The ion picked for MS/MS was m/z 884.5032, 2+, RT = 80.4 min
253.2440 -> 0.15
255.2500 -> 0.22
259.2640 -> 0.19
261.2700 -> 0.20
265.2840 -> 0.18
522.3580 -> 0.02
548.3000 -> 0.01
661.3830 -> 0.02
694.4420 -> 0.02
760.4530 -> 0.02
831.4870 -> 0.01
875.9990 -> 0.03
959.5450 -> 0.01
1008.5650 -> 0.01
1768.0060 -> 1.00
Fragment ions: 522.3580 (y2+), 694.4420 (y4+), 1008.5650 (y7+), 548.3000 (b2+), 661.3830 (b3+), 760.4530 (b4+), 831.4870 (b5+), 959.5450 (b6+), 875.9990 (p-NH3++), 1768.0060 (p+)
Top hit: [TMTpro]-DQLVAQDATAK[TMTpro]
Confidence: 90%
PTMs: a TMTpro tag on the N-terminus and a TMTpro tag on K11
Share of listed intensity explained: 55%
Cleavages seen: 7 of 10
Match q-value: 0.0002
Stretches of unproven order: D1-Q2, A8-T9, A10-K11

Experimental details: The origin of the sample is Cricetulus griseus. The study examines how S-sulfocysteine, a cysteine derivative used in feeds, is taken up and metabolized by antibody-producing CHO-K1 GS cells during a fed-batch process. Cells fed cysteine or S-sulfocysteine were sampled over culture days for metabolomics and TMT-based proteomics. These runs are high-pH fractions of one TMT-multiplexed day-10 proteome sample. Sample details: run type: fraction series; strain: CHO-K1 GS; material: cells; extract: tryptic peptides, high pH reversed-phase fraction; fraction: fraction 2. Proteins were digested with trypsin. Instrument | timsTOF Pro.